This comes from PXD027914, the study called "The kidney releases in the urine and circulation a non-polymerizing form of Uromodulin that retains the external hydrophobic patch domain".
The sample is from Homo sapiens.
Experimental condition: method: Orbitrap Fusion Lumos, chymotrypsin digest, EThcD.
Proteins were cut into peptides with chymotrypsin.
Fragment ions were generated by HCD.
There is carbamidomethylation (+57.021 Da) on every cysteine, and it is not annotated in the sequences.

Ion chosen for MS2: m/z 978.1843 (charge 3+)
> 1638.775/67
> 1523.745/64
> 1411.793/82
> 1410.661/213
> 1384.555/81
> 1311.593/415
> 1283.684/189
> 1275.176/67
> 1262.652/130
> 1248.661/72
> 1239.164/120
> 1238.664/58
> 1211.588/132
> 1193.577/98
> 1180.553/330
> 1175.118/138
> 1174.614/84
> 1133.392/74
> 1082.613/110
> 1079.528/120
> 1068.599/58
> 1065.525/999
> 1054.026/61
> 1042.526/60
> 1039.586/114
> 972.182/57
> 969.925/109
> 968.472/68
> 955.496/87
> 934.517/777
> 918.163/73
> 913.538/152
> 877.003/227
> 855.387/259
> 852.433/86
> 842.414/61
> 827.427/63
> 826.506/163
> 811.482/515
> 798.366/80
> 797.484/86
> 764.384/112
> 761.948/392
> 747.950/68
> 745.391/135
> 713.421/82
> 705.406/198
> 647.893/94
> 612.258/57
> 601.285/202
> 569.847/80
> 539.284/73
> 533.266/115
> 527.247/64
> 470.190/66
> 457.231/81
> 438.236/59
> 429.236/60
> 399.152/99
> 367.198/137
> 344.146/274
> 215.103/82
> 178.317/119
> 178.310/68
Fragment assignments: 367.198 -> y3 +KGY; 438.236 -> y4 +A; 539.284 -> y5 +T; 798.366 -> y8 +GSD; 855.387 -> y9 +G; 968.472 -> y10 +L; 1065.525 -> y11 +P; 533.266 -> y11^2; 1180.553 -> y12 +D; 1311.593 -> y13 +M; 1410.661 -> y14 +V; 1523.745 -> y15 +I; 1638.775 -> y16 +D; 1054.026 -> y21^2; 1174.614 -> y23^2 +KI; 1238.664 -> y24^2 +K; 215.103 -> b2 +VD; 344.146 -> b3 +E; 457.231 -> b4 +I; 713.421 -> b6 +KK; 826.506 -> b7 +I; 913.538 -> b8 +S; 569.847 -> b10^2 +PK; 647.893 -> b12^2 +GV; 705.406 -> b13^2 +D; 761.948 -> b14^2 +I; 811.482 -> b15^2 +V; 877.003 -> b16^2 +M; 934.517 -> b17^2 +D; 1039.586 -> b19^2 +PL; 1283.684 -> b25^2; 1239.164 -> b24-H2O^2; 1275.176 -> b25-NH3^2; 429.236 -> a4; 972.182 -> precursor-H2O^3; 527.247 -> int. PLGGSD; 1175.118 -> y23^2 isotope
Peptide matches:
  VDEIKKISPKGVDIVMDPLGGSDTAKGY (0.99)
Calculated monoisotopic mass: 2931.5263 Da; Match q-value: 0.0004; Protein's organism: Homo sapiens; Observed mass: 2931.531 Da; Order not fixed by the main ion series: V1-D2, P9-K10, G11-V12, G21-D23, K26-Y28